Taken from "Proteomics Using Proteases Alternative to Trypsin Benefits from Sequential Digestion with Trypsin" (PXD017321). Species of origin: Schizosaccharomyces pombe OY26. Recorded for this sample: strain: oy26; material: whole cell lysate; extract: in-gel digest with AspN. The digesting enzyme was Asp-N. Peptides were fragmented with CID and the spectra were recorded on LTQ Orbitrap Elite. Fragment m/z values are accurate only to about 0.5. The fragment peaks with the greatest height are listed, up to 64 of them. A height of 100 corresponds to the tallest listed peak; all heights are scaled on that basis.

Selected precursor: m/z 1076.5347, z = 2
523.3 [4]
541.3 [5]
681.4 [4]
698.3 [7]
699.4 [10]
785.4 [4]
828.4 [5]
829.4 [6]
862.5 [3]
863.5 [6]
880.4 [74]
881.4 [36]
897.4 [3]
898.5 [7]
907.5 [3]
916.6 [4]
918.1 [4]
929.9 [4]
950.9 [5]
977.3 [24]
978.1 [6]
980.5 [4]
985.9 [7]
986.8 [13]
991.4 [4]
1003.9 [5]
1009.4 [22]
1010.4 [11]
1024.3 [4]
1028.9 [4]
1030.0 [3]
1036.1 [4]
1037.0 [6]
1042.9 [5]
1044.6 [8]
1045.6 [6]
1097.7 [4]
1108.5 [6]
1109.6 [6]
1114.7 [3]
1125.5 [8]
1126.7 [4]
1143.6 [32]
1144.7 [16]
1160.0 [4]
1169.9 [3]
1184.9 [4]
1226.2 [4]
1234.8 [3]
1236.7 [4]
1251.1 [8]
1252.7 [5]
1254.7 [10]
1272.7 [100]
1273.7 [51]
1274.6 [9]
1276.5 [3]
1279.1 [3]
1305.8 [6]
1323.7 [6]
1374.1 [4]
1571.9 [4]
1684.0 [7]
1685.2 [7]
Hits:
- DALSISELSKVEPNSIESAY, 0.90
Modifications: none
Elemental formula: C93H150N22O36
Theoretical neutral mass: 2151.0583 Da
Error: -1.6 ppm
Explained intensity: 66%
Bonds covered: 6 of 19
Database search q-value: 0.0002
Source protein: Probable pyruvate dehydrogenase protein X component, mitochondrial (SPCC1259.09c, O94709)
Precursor neutral mass: 2151.055 Da
Residues the ladder does not order: D1-L8, P13-I16, E17-Y20
Interpreted peaks:
1272.7	b(12)
880.4	y(8)
1273.7	b(12) M+1
881.4	y(8) M+1
1143.6	b(11)
1009.4	y(9)
1144.7	b(11) M+1
1010.4	y(9) M+1
1254.7	b(12)-H2O
699.4	b(7)-NH3
1044.6	b(10)
1125.5	b(11)-H2O
1684.0	b(16)
698.3	b(7)-H2O
898.5	b(9)-H2O
1108.5	y(10)
829.4	b(8)
1323.7	y(12)
1045.6	b(10) M+1
1236.7	y(11)
991.4	y(9)-H2O
862.5	y(8)-H2O